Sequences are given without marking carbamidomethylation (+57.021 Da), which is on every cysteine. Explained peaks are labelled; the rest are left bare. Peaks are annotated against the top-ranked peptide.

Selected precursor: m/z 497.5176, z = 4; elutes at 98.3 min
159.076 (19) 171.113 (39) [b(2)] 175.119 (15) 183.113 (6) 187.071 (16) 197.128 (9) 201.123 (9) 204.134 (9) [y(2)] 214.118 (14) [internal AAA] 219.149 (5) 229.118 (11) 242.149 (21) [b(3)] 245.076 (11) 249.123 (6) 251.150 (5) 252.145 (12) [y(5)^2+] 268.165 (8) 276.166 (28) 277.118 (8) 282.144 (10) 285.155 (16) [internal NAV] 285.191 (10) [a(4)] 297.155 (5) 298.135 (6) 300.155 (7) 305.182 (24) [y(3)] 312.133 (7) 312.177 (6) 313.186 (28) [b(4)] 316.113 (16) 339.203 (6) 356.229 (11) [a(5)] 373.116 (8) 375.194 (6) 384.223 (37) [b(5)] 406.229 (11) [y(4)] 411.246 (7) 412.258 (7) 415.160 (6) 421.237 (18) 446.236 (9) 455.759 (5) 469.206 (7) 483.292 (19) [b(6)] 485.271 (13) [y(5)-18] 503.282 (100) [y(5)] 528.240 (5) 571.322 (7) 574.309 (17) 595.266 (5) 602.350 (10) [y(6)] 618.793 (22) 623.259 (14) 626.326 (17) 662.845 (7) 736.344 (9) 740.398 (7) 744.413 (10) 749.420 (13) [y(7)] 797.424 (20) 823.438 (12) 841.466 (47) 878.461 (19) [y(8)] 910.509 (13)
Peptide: AVAAAVLGDGNAVEFVPTTGK
Confidence: secure
Chemical formula: C88H143N23O29
Calculated monoisotopic mass: 1986.0422 Da
Cleavages seen: 12 of 20
Species: Ruegeria pomeroyi
Residues whose order the peaks leave open: A1-V2, L7-V13, G20-K21
Probable co-eluting peptide: GELDPDCIHLPGIYVHR, 4+, precursor 498.50. Ions: y(1) 175.119 | b(2) 187.071 | b(3) 300.155 | y(2) 312.177 | y(3) 411.246 | y(4) 574.309 | y(6) 744.413 | y(7) 841.466

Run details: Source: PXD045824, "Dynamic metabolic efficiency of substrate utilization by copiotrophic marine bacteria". The study's record names Alteromonas macleodii and Ruegeria pomeroyi DSS-3. Recorded for this sample: strain: DSS-3; material: cells; medium: acetate. The digestion used trypsin. Which instrument? Orbitrap Fusion.